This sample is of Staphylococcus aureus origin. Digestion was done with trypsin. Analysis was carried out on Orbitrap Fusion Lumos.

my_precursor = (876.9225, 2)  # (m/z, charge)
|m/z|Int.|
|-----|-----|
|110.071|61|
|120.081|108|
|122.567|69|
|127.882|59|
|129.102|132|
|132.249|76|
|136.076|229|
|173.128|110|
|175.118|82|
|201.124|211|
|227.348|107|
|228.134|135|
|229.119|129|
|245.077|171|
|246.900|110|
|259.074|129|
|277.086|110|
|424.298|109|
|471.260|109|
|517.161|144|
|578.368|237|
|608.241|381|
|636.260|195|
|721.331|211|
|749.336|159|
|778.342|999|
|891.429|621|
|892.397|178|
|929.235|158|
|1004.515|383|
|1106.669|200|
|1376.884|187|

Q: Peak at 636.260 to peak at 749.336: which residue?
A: A residue mass of 113.084, that of leucine or isoleucine (L/I), matches the observed gap of 113.076.

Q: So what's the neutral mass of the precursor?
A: 1751.830 Da; that is (m/z − 1.00728) times 2.

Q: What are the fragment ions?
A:
608.241	y5
721.331	y6
778.342	y7
891.429	y8
1004.515	y9
229.119	b2
636.260	b5
749.336	b6
129.102	y1-H2O
201.124	a2
228.134	int(GLG)
245.077	int(DE)
136.076	imm(Y)

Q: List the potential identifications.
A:
* IDYDELIIGLGC(cam)EDK	high

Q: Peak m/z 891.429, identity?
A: The ion y8 accounts for m/z 891.429: the last 8 residues (IGLGCEDK), charge 1+.

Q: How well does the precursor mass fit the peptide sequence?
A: The calculated m/z comes out at 876.9217, for an error of +1.0 ppm.